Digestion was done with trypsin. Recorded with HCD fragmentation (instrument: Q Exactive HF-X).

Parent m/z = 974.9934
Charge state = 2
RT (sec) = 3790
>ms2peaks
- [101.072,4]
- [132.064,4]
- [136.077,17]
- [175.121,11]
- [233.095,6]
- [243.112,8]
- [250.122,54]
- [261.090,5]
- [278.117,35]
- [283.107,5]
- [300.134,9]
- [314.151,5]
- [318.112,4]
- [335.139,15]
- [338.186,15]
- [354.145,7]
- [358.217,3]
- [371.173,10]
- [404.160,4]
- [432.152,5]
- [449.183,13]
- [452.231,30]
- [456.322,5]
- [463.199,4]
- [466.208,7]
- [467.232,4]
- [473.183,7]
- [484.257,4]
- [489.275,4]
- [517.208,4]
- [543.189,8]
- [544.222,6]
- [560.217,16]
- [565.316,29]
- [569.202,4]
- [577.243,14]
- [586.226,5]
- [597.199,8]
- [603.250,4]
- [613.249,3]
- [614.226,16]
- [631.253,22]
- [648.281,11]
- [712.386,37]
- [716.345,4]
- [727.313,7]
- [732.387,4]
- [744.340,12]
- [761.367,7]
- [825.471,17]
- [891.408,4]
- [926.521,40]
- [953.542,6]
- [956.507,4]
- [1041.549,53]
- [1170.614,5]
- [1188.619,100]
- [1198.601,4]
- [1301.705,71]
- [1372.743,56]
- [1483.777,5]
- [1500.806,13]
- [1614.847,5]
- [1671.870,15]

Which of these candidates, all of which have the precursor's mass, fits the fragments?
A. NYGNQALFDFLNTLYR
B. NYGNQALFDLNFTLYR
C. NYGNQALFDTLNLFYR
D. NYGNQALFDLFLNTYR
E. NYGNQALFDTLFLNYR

NYGNQALFDTLFLNYR, listed as E.

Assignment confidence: confident, 99%
Peak annotations: y1 at 175.121; y2 at 338.186; y3 at 452.231; y4 at 565.316; y5 at 712.386; y6 at 825.471; y7 at 926.521; y8 at 1041.549; y9 at 1188.619; y10 at 1301.705; y11 at 1372.743; y12 at 1500.806; y13 at 1614.847; y14 at 1671.870; b2 at 278.117; b3 at 335.139; b4 at 449.183; b5 at 577.243; b6 at 648.281; b7 at 761.367; y9-18 at 1170.614; y12-17 at 1483.777; b2-17 at 261.090; b3-17 at 318.112; b4-17 at 432.152; b5-17 at 560.217; b6-17 at 631.253; b7-17 at 744.340; b8-17 at 891.408; a2 at 250.122; int(NQ) at 243.112; int(GNQ) at 300.134; int(NQA) at 314.151; int(GNQA) at 371.173; int(YGNQ) at 463.199; imm. Q at 101.072; imm. Y at 136.077